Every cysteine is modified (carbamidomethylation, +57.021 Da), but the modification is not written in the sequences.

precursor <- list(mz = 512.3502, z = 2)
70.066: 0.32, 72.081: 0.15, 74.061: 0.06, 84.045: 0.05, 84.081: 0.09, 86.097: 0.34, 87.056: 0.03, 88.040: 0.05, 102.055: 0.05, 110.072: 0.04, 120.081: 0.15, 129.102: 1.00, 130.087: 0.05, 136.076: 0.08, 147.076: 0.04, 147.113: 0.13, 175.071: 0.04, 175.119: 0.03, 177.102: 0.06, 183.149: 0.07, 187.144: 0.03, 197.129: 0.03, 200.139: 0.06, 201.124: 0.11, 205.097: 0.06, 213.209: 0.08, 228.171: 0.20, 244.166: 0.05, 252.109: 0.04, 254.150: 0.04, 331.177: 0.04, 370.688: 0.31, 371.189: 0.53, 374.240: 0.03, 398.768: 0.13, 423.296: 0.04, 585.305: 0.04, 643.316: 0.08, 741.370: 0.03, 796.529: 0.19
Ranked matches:
1. VKPVLIINK | firm, 99%
Modified residues: none | Elemental formula: C49H90N12O11 | Calculated mass: 1022.6852 Da | Mass error: +0.6 ppm | Share of listed intensity explained: 55% | Bond coverage: 4 of 8 | Protein: Elongation factor 2 (CNAG_06840, J9VJJ6) | Position in protein: 151-159 | Species: Cryptococcus neoformans
Explained peaks:
70.066: 0.32 (Imm-P), 72.081: 0.15 (Imm-V), 74.061: 0.06 (?), 84.045: 0.05 (?), 84.081: 0.09 (Imm-K-NH3), 86.097: 0.34 (Imm-L/I), 87.056: 0.03 (Imm-N), 88.040: 0.05 (?), 102.055: 0.05 (?), 110.072: 0.04 (?), 120.081: 0.15 (?), 129.102: 1.00 (y(1)-H2O+), 130.087: 0.05 (y(1)-NH3+), 136.076: 0.08 (?), 147.076: 0.04 (?), 147.113: 0.13 (y(1)+), 175.071: 0.04 (?), 175.119: 0.03 (?), 177.102: 0.06 (?), 183.149: 0.07 (?), 187.144: 0.03 (?), 197.129: 0.03 (?), 200.139: 0.06 (?), 201.124: 0.11 (?), 205.097: 0.06 (?), 213.209: 0.08 (?), 228.171: 0.20 (b(2)+), 244.166: 0.05 (y(4)++), 252.109: 0.04 (?), 254.150: 0.04 (?), 331.177: 0.04 (?), 370.688: 0.31 (?), 371.189: 0.53 (?), 374.240: 0.03 (y(3)+), 398.768: 0.13 (y(7)++), 423.296: 0.04 (int PVLI), 585.305: 0.04 (?), 643.316: 0.08 (?), 741.370: 0.03 (?), 796.529: 0.19 (y(7)+)

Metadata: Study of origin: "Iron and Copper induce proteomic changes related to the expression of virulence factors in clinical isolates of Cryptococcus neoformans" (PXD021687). Sample origin: Cryptococcus neoformans VNI. Conditions of this sample: strain: clinical isolate 2807 (VNI); material: cytoplasmic protein extract of yeast cells; medium: minimal medium. The proteins were cleaved with trypsin. What were the spectra measured on? Q Exactive HF.